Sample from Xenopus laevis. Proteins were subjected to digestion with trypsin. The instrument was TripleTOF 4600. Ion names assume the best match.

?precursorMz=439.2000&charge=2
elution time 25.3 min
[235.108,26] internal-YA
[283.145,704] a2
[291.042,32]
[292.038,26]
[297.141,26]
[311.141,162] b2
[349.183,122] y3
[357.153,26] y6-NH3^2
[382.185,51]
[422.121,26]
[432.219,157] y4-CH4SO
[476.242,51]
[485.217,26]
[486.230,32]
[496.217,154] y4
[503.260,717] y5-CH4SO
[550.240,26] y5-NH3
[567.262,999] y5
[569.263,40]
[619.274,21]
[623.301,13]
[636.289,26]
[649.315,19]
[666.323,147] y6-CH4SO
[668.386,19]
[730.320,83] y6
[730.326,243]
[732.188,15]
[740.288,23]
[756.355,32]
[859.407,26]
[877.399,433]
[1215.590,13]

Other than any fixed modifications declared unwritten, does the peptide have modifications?
Yes, the peptide is modified: oxidation on M4.

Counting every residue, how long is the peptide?
Peptide length = 7 residues.

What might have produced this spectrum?
FYAM[+15.9949]SSR
Assignment confidence: almost certain

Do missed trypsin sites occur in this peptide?
No missed cleavages.

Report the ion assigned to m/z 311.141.
Peak at m/z 311.141, assigned b2: the first 2 residues (FY), charge 1+.